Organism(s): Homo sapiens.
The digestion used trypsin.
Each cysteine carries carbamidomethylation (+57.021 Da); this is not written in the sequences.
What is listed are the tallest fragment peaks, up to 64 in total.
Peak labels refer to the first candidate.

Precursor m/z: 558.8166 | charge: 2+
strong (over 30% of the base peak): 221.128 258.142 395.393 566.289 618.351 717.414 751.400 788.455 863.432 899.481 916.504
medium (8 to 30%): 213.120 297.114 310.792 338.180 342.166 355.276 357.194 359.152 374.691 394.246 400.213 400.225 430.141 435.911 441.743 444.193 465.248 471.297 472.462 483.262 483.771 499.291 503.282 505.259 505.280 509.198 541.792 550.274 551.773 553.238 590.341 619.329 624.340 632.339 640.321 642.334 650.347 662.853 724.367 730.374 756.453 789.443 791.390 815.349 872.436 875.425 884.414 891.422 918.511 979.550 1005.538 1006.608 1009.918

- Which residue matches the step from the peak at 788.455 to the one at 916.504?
  The spacing of 128.049 matches glutamine (Q), whose residue mass is 128.059.

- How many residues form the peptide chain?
  The peptide is 10 residues long.

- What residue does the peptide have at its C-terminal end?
  Lysine, K.

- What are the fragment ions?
  y2-NH3	258.142
b4	400.225
a5	471.297
b5	499.291
y4	505.259
y5	618.351
y6	717.414
y7	788.455
y8-NH3	899.481
y8	916.504

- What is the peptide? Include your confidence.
  LSQAVLTEQK
Estimated probability: 99%

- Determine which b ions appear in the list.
  b4 and b5.

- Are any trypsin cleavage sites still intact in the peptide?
  Zero.

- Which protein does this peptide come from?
  Nuclear pore complex protein Nup205 (NUP205, Q92621), residues 1346 to 1355.

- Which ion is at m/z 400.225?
  m/z 400.225 is identified as b4, representing the first 4 residues (LSQA), charge 1+.